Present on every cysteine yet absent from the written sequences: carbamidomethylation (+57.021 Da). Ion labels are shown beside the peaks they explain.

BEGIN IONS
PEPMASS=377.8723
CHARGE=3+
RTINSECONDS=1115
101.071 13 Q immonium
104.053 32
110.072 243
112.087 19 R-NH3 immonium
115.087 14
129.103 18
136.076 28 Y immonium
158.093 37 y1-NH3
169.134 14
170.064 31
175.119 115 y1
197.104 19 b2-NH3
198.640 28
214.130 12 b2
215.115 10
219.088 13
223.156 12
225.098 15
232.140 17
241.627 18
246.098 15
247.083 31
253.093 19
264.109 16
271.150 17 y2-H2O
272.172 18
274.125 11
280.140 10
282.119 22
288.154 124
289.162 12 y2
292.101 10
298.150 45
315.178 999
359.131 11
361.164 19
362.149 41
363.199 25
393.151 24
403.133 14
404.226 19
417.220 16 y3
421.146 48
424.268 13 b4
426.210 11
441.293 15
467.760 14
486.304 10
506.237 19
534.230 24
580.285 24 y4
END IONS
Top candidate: GRPLQYQNR - 90%
Modified residues: none
Monoisotopic mass: 1130.5945 Da
Error: +0.5 ppm
Intensity explained: 14%
Bond coverage: 6 of 8
Precursor neutral mass: 1130.595 Da

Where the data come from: Digestion: trypsin. Instrument: Q Exactive HF (fragmentation by HCD).